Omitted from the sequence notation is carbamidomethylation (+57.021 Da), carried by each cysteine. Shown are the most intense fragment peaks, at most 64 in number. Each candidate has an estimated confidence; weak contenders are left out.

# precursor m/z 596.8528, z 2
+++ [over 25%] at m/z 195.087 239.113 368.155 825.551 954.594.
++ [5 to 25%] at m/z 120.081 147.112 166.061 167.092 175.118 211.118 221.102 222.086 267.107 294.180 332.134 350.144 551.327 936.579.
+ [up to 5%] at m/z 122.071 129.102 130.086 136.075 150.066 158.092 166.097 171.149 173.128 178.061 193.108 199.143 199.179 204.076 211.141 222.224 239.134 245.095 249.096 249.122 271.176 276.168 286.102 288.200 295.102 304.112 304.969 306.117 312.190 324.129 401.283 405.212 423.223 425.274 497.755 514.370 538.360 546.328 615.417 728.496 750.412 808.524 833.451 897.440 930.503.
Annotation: {"y1": 175.12, "y2": 288.20, "y3": 401.28, "y4": 514.37, "y5": 615.42, "y6": 728.50, "y7": 825.55, "y8": 954.59, "y9^2": 546.33, "b2": 239.11, "b3": 368.16, "y1-17": 158.09, "y2-17": 271.18, "y7-17": 808.52, "y8-18": 936.58, "b2-18": 221.10, "b3-18": 350.14, "a2": 211.12, "int(PL)": 211.14, "int(HE-18)": 249.10, "int(HE)": 267.11, "int(PLT-18)": 294.18, "int(PLT)": 312.19, "int(PLTL)": 425.27, "int(PLTLL)": 538.36}
Sequence: THEPLTLLLR
Certainty: high
Next best: -
Chemical formula: C54H93N15O15
Calculated mass: 1191.6976 Da
Intensity explained: 68%
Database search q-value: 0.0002
Source protein: CST complex subunit CTC1 (Ctc1, Q5SUQ9)
Taxon: Mus musculus
Observed mass: 1191.691 Da
Order not fixed by the main ion series: none

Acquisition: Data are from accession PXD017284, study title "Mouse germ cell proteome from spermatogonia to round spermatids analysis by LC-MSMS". The sample is from Mus musculus. The sample: material: male germ cells; fraction: fraction 4. Digestion enzyme: trypsin. Mass spectrometer Q Exactive HF, fragmentation HCD.